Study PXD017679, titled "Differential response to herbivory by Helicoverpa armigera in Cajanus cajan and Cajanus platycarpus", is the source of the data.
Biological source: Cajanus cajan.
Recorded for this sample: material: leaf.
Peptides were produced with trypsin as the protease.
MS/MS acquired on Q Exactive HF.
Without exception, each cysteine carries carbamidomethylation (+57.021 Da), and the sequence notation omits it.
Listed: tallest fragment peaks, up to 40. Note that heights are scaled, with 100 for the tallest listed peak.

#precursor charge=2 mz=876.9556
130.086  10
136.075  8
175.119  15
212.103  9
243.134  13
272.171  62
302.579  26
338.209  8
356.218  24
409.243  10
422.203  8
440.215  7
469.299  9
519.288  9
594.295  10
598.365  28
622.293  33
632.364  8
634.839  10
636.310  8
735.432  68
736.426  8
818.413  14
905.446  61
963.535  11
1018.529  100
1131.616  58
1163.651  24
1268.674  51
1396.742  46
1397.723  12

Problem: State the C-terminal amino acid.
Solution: R, arginine.

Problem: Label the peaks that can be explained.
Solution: {"175.119": "y1", "272.171": "y2", "594.295": "a7", "622.293": "b7", "634.839": "y11^2", "818.413": "y7", "905.446": "y8", "1018.529": "y9", "1131.616": "y10", "1268.674": "y11", "1396.742": "y13"}

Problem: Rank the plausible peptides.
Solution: GAEVGAHILSGNVFEPR (99%)

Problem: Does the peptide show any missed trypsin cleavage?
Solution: Count: 0.